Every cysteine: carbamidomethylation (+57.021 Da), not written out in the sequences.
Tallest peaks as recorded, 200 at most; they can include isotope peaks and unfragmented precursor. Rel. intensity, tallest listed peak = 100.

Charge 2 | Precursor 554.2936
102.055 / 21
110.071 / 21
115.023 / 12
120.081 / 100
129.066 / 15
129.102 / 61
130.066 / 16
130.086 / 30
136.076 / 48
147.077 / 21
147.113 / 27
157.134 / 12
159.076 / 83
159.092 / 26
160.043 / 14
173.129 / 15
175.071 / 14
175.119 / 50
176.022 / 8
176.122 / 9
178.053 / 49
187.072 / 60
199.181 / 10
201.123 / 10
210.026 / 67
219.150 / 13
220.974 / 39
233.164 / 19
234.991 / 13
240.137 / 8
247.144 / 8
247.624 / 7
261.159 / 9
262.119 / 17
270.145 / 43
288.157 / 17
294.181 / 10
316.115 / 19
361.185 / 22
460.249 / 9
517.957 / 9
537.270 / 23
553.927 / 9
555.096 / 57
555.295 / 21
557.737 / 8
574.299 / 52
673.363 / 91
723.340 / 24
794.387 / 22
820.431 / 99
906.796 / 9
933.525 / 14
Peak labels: 175.12 is y1+ +R; 361.19 is y3+ +GE; 460.25 is y4+ +V; 574.30 is y5+ +N; 673.36 is y6+ +V; 820.43 is y7+ +F; 933.53 is y8+ +L; 175.07 is b2+ +SS; 288.16 is b3+ +L; 270.15 is b3-H2O+; 147.08 is a2+; 102.06 is E immonium; 120.08 is F immonium; 176.12 is y1+ 13C
Suggested sequence: SSLFVNVGER - 99%
Modified residues: none
Chemical formula: C48H78N14O16
Calculated monoisotopic mass: 1106.5720 Da
Share of listed intensity explained: 38%
Cleavages seen: 7 of 9
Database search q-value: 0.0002
Observed mass: 1106.573 Da
Residues the ladder does not order: G8-E9

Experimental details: Protease for the digest: trypsin. Acquisition was done on Orbitrap Fusion. These are deconvoluted peaks, so an ion of higher charge, the precursor included, can appear at its 1+ m/z.